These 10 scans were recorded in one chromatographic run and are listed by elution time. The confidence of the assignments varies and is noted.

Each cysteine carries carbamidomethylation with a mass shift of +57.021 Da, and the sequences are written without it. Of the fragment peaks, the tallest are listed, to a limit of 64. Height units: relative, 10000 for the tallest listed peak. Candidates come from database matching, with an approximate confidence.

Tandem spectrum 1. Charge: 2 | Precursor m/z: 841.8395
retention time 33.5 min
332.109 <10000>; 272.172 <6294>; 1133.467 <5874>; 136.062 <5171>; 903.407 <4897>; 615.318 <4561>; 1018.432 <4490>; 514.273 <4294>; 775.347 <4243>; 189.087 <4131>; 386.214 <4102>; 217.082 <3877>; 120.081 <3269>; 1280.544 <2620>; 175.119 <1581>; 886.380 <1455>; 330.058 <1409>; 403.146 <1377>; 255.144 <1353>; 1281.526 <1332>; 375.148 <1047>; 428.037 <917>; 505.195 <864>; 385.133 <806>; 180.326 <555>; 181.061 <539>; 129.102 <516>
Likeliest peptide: SEDAFDDQCTGANPR
Posterior probability: 99%
Formula: C66H99N21O29S
Calculated monoisotopic mass: 1681.6638 Da
Backbone bonds with an ion: 12 of 14
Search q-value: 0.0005
Ions assigned:
332.109 <10000> "b3"; 272.172 <6294> "y2"; 1133.467 <5874> "y10"; 136.062 <5171> "none"; 903.407 <4897> "y8"; 615.318 <4561> "y6"; 1018.432 <4490> "y9"; 514.273 <4294> "y5"; 775.347 <4243> "y7"; 189.087 <4131> "a2"; 386.214 <4102> "y3"; 217.082 <3877> "b2"; 120.081 <3269> "F immonium"; 1280.544 <2620> "y11"; 175.119 <1581> "y1"; 886.380 <1455> "y8-NH3"; 330.058 <1409> "none"; 403.146 <1377> "b4"; 255.144 <1353> "y2-NH3"; 1281.526 <1332> "none"; 375.148 <1047> "a4"; 428.037 <917> "none"; 505.195 <864> "none"; 385.133 <806> "b4-H2O"; 180.326 <555> "none"; 181.061 <539> "none"; 129.102 <516> "none"

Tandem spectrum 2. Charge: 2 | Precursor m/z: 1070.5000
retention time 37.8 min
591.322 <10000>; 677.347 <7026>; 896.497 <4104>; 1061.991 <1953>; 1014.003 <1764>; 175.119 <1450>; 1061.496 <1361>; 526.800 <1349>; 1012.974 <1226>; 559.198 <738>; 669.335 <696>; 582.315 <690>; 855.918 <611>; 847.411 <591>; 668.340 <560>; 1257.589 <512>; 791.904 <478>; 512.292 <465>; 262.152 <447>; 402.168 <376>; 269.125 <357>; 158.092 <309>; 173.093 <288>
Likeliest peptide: DANEEIDGDERPVTSHLSR
Posterior probability: 99%
Formula: C86H138N28O36
Calculated monoisotopic mass: 2138.9829 Da
Backbone bonds with an ion: 10 of 18
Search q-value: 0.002
Ions assigned:
591.322 <10000> "y10++"; 677.347 <7026> "y12++"; 896.497 <4104> "y8"; 1061.991 <1953> "precursor-NH3++"; 1014.003 <1764> "none"; 175.119 <1450> "y1"; 1061.496 <1361> "precursor-H2O++"; 526.800 <1349> "y9++"; 1012.974 <1226> "y18++"; 559.198 <738> "b5"; 669.335 <696> "none"; 582.315 <690> "y10-H2O++"; 855.918 <611> "y15++"; 847.411 <591> "y15-NH3++"; 668.340 <560> "y12-H2O++"; 1257.589 <512> "none"; 791.904 <478> "none"; 512.292 <465> "y4"; 262.152 <447> "y2"; 402.168 <376> "none"; 269.125 <357> "none"; 158.092 <309> "y1-NH3"; 173.093 <288> "none"

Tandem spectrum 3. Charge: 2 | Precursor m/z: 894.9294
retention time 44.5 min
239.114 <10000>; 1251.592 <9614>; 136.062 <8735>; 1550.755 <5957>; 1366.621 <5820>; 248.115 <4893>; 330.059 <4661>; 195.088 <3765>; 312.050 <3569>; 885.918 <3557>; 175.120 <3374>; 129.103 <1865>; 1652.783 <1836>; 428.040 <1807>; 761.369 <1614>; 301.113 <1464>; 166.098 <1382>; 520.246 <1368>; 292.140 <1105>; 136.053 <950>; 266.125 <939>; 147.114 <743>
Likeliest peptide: HTAIDGGTFQNEITER
Posterior probability: 90%
Formula: C75H117N23O28
Calculated monoisotopic mass: 1787.8438 Da
Backbone bonds with an ion: 5 of 15
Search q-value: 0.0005
Ions assigned:
239.114 <10000> "b2"; 1251.592 <9614> "y11"; 136.062 <8735> "none"; 1550.755 <5957> "y14"; 1366.621 <5820> "y12"; 248.115 <4893> "none"; 330.059 <4661> "none"; 195.088 <3765> "none"; 312.050 <3569> "none"; 885.918 <3557> "precursor-H2O++"; 175.120 <3374> "y1"; 129.103 <1865> "none"; 1652.783 <1836> "none"; 428.040 <1807> "none"; 761.369 <1614> "y6"; 301.113 <1464> "none"; 166.098 <1382> "none"; 520.246 <1368> "b5-H2O"; 292.140 <1105> "b3-H2O"; 136.053 <950> "none"; 266.125 <939> "none"; 147.114 <743> "none"

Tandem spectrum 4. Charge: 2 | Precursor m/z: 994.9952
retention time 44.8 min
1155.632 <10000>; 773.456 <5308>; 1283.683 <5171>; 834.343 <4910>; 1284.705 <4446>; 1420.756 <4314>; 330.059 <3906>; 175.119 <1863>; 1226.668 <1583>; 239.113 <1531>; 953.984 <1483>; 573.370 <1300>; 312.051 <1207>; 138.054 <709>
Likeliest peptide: AGTHDSHGAPLGDAEIALTR
Posterior probability: 90%
Formula: C83H133N27O30
Calculated monoisotopic mass: 1987.9712 Da
Backbone bonds with an ion: 7 of 19
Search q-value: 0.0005
Ions assigned:
1155.632 <10000> "y11"; 773.456 <5308> "y7"; 1283.683 <5171> "y13"; 834.343 <4910> "b9"; 1284.705 <4446> "none"; 1420.756 <4314> "y14"; 330.059 <3906> "none"; 175.119 <1863> "y1"; 1226.668 <1583> "y12"; 239.113 <1531> "internal-TH"; 953.984 <1483> "none"; 573.370 <1300> "y5"; 312.051 <1207> "none"; 138.054 <709> "none"

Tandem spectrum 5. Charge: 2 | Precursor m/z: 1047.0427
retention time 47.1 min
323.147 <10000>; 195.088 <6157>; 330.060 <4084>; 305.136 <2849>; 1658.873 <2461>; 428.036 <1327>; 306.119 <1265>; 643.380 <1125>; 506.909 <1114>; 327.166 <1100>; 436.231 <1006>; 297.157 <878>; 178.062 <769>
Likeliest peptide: GHQLPAWVTTGGTGSPAQTVK
Posterior probability: 60%
Ions assigned:
323.147 <10000> "b3"; 195.088 <6157> "b2"; 330.060 <4084> "none"; 305.136 <2849> "b3-H2O"; 1658.873 <2461> "none"; 428.036 <1327> "none"; 306.119 <1265> "b3-NH3"; 643.380 <1125> "y6"; 506.909 <1114> "none"; 327.166 <1100> "none"; 436.231 <1006> "b4"; 297.157 <878> "internal-PAQ"; 178.062 <769> "none"

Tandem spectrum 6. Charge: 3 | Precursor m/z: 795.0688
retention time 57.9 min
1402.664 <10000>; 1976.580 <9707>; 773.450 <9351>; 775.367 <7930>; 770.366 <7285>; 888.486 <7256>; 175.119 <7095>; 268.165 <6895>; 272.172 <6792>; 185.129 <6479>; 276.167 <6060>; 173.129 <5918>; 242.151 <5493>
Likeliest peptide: IATVTNFPHGNDDIDIALAETR
Posterior probability: 90%
Formula: C103H163N29O36
Calculated monoisotopic mass: 2382.1816 Da
Backbone bonds with an ion: 7 of 21
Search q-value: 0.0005
Ions assigned:
1402.664 <10000> "y13"; 1976.580 <9707> "none"; 773.450 <9351> "y7"; 775.367 <7930> "none"; 770.366 <7285> "y14++"; 888.486 <7256> "y8"; 175.119 <7095> "y1"; 268.165 <6895> "b3-H2O"; 272.172 <6792> "none"; 185.129 <6479> "b2"; 276.167 <6060> "y2"; 173.129 <5918> "none"; 242.151 <5493> "none"

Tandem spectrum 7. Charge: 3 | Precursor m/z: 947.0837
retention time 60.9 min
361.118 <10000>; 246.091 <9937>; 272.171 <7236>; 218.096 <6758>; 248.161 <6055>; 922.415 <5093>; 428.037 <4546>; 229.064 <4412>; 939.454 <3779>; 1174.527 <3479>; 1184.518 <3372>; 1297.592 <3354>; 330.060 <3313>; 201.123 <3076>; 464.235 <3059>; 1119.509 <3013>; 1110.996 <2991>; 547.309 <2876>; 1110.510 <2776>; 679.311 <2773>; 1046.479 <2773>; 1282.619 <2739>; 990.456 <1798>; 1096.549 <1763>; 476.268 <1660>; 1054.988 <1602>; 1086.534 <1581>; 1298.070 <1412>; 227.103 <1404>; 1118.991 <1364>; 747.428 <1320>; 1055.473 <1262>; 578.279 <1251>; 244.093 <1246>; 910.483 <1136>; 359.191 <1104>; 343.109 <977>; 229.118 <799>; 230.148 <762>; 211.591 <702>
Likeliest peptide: NMDLEQECEQLREELNETNSETK
Posterior probability: 90%
Formula: C112H183N33O49S2
Calculated monoisotopic mass: 2838.2284 Da
Backbone bonds with an ion: 9 of 22
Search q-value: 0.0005
Ions assigned:
361.118 <10000> "b3"; 246.091 <9937> "b2"; 272.171 <7236> "none"; 218.096 <6758> "a2"; 248.161 <6055> "y2"; 922.415 <5093> "y8"; 428.037 <4546> "none"; 229.064 <4412> "b2-NH3"; 939.454 <3779> "none"; 1174.527 <3479> "y19-H2O++"; 1184.518 <3372> "none"; 1297.592 <3354> "y21++"; 330.060 <3313> "none"; 201.123 <3076> "internal-DL-CO"; 464.235 <3059> "y4"; 1119.509 <3013> "none"; 1110.996 <2991> "none"; 547.309 <2876> "none"; 1110.510 <2776> "none"; 679.311 <2773> "none"; 1046.479 <2773> "none"; 1282.619 <2739> "none"; 990.456 <1798> "y16++"; 1096.549 <1763> "none"; 476.268 <1660> "none"; 1054.988 <1602> "y17++"; 1086.534 <1581> "none"; 1298.070 <1412> "none"; 227.103 <1404> "none"; 1118.991 <1364> "y18++"; 747.428 <1320> "none"; 1055.473 <1262> "none"; 578.279 <1251> "y5"; 244.093 <1246> "internal-NE"; 910.483 <1136> "none"; 359.191 <1104> "y3-H2O"; 343.109 <977> "b3-H2O"; 229.118 <799> "internal-DL"; 230.148 <762> "y2-H2O"; 211.591 <702> "none"
Likely interfering peptide: AAGDKPENGVFWESAGEGEYTVADITK, charge 3, m/z 947.78; its peaks: y5 547.309, y7 747.428, y8 910.483, b10 939.454, y10 1096.549, y12 1282.619

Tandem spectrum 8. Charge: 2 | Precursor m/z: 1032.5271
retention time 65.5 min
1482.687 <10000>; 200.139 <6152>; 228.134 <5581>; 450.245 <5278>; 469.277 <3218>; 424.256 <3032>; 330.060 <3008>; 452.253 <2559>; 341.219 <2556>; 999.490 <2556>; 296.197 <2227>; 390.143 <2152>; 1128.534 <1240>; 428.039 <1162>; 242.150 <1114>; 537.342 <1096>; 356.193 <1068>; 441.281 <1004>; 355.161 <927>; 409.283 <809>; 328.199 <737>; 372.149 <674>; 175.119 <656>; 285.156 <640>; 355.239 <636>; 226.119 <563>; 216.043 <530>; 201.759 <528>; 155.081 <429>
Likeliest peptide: NIIAGLPGAEEGYTLDQFR
Posterior probability: 90%
Formula: C92H142N24O30
Calculated monoisotopic mass: 2063.0324 Da
Backbone bonds with an ion: 8 of 18
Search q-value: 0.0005
Ions assigned:
1482.687 <10000> "y13"; 200.139 <6152> "a2"; 228.134 <5581> "b2"; 450.245 <5278> "y3"; 469.277 <3218> "b5"; 424.256 <3032> "none"; 330.060 <3008> "none"; 452.253 <2559> "b5-NH3"; 341.219 <2556> "b3"; 999.490 <2556> "y8"; 296.197 <2227> "none"; 390.143 <2152> "none"; 1128.534 <1240> "y9"; 428.039 <1162> "none"; 242.150 <1114> "internal-IAG"; 537.342 <1096> "none"; 356.193 <1068> "none"; 441.281 <1004> "a5"; 355.161 <927> "internal-PGAE"; 409.283 <809> "none"; 328.199 <737> "none"; 372.149 <674> "none"; 175.119 <656> "y1"; 285.156 <640> "none"; 355.239 <636> "none"; 226.119 <563> "internal-PGA"; 216.043 <530> "none"; 201.759 <528> "none"; 155.081 <429> "internal-PG"

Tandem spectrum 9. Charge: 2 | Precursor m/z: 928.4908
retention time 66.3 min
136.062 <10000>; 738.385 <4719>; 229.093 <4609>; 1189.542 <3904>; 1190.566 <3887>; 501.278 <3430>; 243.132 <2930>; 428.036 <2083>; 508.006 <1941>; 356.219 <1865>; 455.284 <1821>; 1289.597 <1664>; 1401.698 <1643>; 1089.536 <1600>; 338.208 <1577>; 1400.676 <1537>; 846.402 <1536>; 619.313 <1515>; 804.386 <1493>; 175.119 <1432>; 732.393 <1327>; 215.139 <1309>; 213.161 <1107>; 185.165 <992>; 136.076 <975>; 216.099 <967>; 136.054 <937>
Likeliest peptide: EILVLVDEVDEEGAIGR
Posterior probability: 90%
Formula: C80H134N20O30
Calculated monoisotopic mass: 1854.9575 Da
Backbone bonds with an ion: 6 of 16
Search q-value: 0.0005
Ions assigned:
136.062 <10000> "none"; 738.385 <4719> "none"; 229.093 <4609> "none"; 1189.542 <3904> "y11"; 1190.566 <3887> "none"; 501.278 <3430> "none"; 243.132 <2930> "b2"; 428.036 <2083> "none"; 508.006 <1941> "none"; 356.219 <1865> "b3"; 455.284 <1821> "b4"; 1289.597 <1664> "none"; 1401.698 <1643> "y13"; 1089.536 <1600> "none"; 338.208 <1577> "b3-H2O"; 1400.676 <1537> "none"; 846.402 <1536> "y8"; 619.313 <1515> "none"; 804.386 <1493> "none"; 175.119 <1432> "y1"; 732.393 <1327> "none"; 215.139 <1309> "a2"; 213.161 <1107> "none"; 185.165 <992> "none"; 136.076 <975> "none"; 216.099 <967> "none"; 136.054 <937> "none"

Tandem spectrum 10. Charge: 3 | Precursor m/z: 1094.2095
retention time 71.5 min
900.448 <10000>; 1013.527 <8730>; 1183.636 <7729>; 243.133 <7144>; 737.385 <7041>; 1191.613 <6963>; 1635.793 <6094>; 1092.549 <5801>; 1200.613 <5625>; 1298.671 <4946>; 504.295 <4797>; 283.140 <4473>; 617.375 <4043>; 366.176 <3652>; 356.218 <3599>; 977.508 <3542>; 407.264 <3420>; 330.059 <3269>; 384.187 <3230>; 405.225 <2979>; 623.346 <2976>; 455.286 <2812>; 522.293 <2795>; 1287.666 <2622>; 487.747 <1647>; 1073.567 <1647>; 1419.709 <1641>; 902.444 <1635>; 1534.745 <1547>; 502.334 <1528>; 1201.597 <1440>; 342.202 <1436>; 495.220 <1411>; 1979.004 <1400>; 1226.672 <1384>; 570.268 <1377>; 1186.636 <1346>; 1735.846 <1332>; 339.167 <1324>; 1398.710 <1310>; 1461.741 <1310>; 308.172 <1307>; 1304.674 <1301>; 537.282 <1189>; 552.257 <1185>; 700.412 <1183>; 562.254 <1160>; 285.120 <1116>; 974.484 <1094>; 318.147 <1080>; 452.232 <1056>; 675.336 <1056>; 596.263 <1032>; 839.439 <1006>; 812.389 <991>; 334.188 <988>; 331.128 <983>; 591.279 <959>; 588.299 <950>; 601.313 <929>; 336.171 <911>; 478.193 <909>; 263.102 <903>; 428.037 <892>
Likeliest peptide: ETPNATWPVHAVITNSTYDGLLYNTDFIK
Posterior probability: 90%
Formula: C150H222N36O47
Calculated monoisotopic mass: 3279.6088 Da
Backbone bonds with an ion: 9 of 28
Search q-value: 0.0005
Ions assigned:
900.448 <10000> "y7"; 1013.527 <8730> "y8"; 1183.636 <7729> "y10"; 243.133 <7144> "none"; 737.385 <7041> "y6"; 1191.613 <6963> "none"; 1635.793 <6094> "none"; 1092.549 <5801> "none"; 1200.613 <5625> "none"; 1298.671 <4946> "y11"; 504.295 <4797> "internal-PVHAV"; 283.140 <4473> "internal-PNA"; 617.375 <4043> "internal-PVHAVI"; 366.176 <3652> "none"; 356.218 <3599> "none"; 977.508 <3542> "none"; 407.264 <3420> "y3"; 330.059 <3269> "none"; 384.187 <3230> "internal-TPNA"; 405.225 <2979> "internal-PVHA"; 623.346 <2976> "y5"; 455.286 <2812> "none"; 522.293 <2795> "y4"; 1287.666 <2622> "none"; 487.747 <1647> "none"; 1073.567 <1647> "none"; 1419.709 <1641> "none"; 902.444 <1635> "none"; 1534.745 <1547> "none"; 502.334 <1528> "none"; 1201.597 <1440> "none"; 342.202 <1436> "none"; 495.220 <1411> "b5-H2O"; 1979.004 <1400> "none"; 1226.672 <1384> "none"; 570.268 <1377> "internal-PNATW"; 1186.636 <1346> "none"; 1735.846 <1332> "none"; 339.167 <1324> "none"; 1398.710 <1310> "b13-H2O"; 1461.741 <1310> "y12"; 308.172 <1307> "internal-VHA"; 1304.674 <1301> "none"; 537.282 <1189> "none"; 552.257 <1185> "none"; 700.412 <1183> "none"; 562.254 <1160> "none"; 285.120 <1116> "none"; 974.484 <1094> "none"; 318.147 <1080> "none"; 452.232 <1056> "none"; 675.336 <1056> "none"; 596.263 <1032> "b6-H2O"; 839.439 <1006> "none"; 812.389 <991> "none"; 334.188 <988> "internal-PVH"; 331.128 <983> "internal-NTD"; 591.279 <959> "none"; 588.299 <950> "none"; 601.313 <929> "none"; 336.171 <911> "none"; 478.193 <909> "internal-NTDF"; 263.102 <903> "none"; 428.037 <892> "none"
Likely interfering peptide: IEIVVTDDIVDTCVDTIIR, charge 2, m/z 1095.07; its peaks: b2 243.133, b3 356.218, b4 455.286, y4 502.334, y8 977.508, y10 1191.613, y12 1419.709, y13 1534.745, y14 1635.793

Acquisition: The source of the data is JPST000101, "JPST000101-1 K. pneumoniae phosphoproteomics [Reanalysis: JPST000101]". Derived from Klebsiella pneumoniae. Phosphoproteomics of bacteria using a phosphopeptide enrichment protocol designed to identify over 1000 phosphopeptides from a single bacterial sample, used to define serine/threonine phosphorylation motifs. The digesting enzyme was trypsin. The data come from TripleTOF 5600.